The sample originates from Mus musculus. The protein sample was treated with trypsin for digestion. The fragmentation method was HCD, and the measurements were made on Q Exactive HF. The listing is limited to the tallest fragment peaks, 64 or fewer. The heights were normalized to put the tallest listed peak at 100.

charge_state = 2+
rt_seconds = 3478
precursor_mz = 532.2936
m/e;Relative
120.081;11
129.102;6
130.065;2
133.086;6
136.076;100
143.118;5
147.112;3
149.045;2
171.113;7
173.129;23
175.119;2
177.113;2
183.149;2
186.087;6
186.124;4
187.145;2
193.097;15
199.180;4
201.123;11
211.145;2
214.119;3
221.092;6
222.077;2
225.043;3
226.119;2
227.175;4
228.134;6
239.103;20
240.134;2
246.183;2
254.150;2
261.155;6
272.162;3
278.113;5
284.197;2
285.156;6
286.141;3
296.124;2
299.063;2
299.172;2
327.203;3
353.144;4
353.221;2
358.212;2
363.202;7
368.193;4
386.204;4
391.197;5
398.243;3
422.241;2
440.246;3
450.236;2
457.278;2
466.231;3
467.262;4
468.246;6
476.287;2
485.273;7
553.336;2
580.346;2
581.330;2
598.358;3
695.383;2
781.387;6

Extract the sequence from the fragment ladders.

Precursor at m/z 532.2936 and 2+, hence neutral mass 1062.573 Da.

y ions: C-terminus first, starting mass water plus a proton (19.018):
y2 239.103: +220.085 = tentatively G + Y, order unknown
y3 296.124: +57.021 = G
y4 353.144: +57.020 = G
y5 466.231: +113.087 = L/I
Last y ion to MH+: 597.35 = a stretch that the mass alone does not identify

b-ion series, N-terminus onward, starting at 1.007 (a proton):
b2 201.123: +200.116 = tentatively L/I + S, or T + V, order unknown
b3 272.162: +71.039 = A
b4 386.204: +114.042 = N
b5 485.273: +99.069 = V
b6 598.358: +113.085 = L/I

From these steps alone: <gap 200.116>ANVLLGG<gap 220.085>. Any L could be I.

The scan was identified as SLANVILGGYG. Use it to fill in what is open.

200.116 Da is SL, whose residues add up to 200.116.
220.085 Da is YG, whose residues add up to 220.085.
The peptide's calculated mass is 1062.571 Da.

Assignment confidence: 0.99
Ions assigned: 136.076 (Y immonium); 143.118 (int(LG-CO)); 171.113 (int(LG)); 173.129 (a2); 186.087 (int(AN)); 186.124 (int(NV-CO)); 199.180 (int(IL-CO)); 201.123 (b2); 214.119 (int(NV)); 221.092 (y2-H2O); 227.175 (int(IL)); 228.134 (int(LGG)); 239.103 (y2); 254.150 (b3-H2O); 272.162 (b3); 278.113 (y3-H2O); 284.197 (int(ILG)); 285.156 (int(ANV)); 296.124 (y3); 299.172 (int(LAN)); 327.203 (int(NVI)); 353.144 (y4); 358.212 (a4); 368.193 (b4-H2O); 386.204 (b4); 391.197 (int(LGGY)); 398.243 (int(LANV)); 457.278 (a5); 466.231 (y5); 467.262 (b5-H2O); 468.246 (b5-NH3); 485.273 (b5); 580.346 (b6-H2O); 581.330 (b6-NH3); 598.358 (b6)